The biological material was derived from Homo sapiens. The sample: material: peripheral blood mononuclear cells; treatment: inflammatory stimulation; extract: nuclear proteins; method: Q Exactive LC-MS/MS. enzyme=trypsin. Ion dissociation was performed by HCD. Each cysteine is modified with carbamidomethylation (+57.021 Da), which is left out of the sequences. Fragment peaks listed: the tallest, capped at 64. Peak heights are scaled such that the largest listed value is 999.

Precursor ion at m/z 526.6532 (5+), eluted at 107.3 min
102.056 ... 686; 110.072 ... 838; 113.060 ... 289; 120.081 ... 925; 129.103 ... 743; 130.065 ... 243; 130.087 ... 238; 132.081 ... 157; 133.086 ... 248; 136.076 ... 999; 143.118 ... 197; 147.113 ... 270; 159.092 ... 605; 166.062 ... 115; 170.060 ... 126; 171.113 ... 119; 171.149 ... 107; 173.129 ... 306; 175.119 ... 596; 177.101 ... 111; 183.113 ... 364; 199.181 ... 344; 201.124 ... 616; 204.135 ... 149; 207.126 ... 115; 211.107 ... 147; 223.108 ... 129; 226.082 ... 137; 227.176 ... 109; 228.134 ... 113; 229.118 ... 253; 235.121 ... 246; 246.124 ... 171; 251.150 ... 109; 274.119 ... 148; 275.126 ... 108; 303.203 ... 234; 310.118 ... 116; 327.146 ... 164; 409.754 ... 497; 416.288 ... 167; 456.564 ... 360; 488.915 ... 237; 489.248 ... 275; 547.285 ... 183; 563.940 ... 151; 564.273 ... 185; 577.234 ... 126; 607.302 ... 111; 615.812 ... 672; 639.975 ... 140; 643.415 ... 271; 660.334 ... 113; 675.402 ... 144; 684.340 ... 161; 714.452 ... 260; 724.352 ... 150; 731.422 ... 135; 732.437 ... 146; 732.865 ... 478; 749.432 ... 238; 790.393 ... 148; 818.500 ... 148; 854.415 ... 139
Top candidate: YSWGTVEVENPHHCDFLNLRR [90%]
Molecular formula: C116H169N35O34S
Error: +0.2 ppm
Explained intensity: 62%
From protein: Septin-1 (SEPTIN1, Q8WYJ6)
Organism: Homo sapiens
Annotated peaks: 136.076 [imm Y], 120.081 [imm F], 110.072 [imm H], 102.056 [imm E], 615.812 [y9(2+)], 201.124 [int. TV], 159.092 [imm W], 175.119 [y1], 409.754 [y6(2+)], 732.865 [y11(2+)], 183.113 [int. TV-H2O], 456.564 [y10(3+)], 173.129 [int. TV-CO], 489.248 [y11(3+)+i], 229.118 [int. VE], 235.121 [int. PH], 488.915 [y11(3+)], 547.285 [y8(2+)], 246.124 [int. SW-CO], 684.340 [y10(2+)], 724.352 [y11-NH3(2+)], 274.119 [int. SW], 818.500 [y6], 211.107 [int. VE-H2O], 854.415 [y13(2+)], 223.108 [a2], 207.126 [int. PH-CO], 228.134 [int. LN], 607.302 [y9-NH3(2+)], 275.126 [int. HH]